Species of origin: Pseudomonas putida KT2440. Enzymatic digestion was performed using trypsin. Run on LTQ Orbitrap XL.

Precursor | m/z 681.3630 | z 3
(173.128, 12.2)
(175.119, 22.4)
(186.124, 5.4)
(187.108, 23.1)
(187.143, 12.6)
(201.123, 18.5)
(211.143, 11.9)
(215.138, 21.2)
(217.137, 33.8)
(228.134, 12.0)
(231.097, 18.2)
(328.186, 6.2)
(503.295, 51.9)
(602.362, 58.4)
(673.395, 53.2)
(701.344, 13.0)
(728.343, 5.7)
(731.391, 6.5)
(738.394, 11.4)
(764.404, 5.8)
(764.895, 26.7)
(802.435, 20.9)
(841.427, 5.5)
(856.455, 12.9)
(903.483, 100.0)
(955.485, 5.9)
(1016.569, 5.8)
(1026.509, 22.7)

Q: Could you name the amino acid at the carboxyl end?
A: Arginine, i.e. R.

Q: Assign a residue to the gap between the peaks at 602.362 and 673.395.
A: The spacing comes out at 71.033. That corresponds to alanine (A), residue mass 71.037.

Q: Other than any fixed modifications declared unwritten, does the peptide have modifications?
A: The answer is no.

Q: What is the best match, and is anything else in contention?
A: LTDDPSVLNAITEAVTLNR [secure]

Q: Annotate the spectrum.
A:
* 173.128 = int VT-CO
* 175.119 = y(1)+
* 187.108 = int SV
* 187.143 = a(2)+
* 201.123 = int VT
* 215.138 = b(2)+
* 228.134 = int LN
* 231.097 = int TE
* 503.295 = y(4)+
* 602.362 = y(5)+
* 673.395 = y(6)+
* 728.343 = b(7)+
* 802.435 = y(7)+
* 841.427 = b(8)+
* 903.483 = y(8)+
* 955.485 = b(9)+
* 1016.569 = y(9)+
* 1026.509 = b(10)+

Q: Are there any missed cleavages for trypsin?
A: Zero.